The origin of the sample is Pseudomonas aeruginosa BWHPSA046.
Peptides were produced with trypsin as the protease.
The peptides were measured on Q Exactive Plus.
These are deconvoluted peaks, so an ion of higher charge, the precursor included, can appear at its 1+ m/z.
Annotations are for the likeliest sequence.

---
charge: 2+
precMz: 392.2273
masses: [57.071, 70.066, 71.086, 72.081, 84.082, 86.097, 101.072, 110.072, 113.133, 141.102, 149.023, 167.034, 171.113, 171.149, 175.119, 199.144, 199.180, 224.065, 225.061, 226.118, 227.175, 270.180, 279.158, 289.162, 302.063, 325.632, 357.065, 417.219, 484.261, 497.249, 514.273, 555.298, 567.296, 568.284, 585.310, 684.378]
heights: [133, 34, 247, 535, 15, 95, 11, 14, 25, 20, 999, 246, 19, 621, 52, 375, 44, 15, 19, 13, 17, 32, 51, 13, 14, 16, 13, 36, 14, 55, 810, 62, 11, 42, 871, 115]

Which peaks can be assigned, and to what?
{"y1": 175.12, "y2": 289.16, "y3": 417.22, "y4": 514.27, "y5": 585.31, "y6": 684.38, "b2": 199.14, "b3": 270.18, "y4-NH3": 497.25, "y5-NH3": 568.28, "a2": 171.15, "internal VA": 171.11, "internal PQ": 226.12, "imm P": 70.07, "imm V": 72.08, "imm Q": 101.07}

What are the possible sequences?
VVAPQNR
Estimated confidence: very high, 99%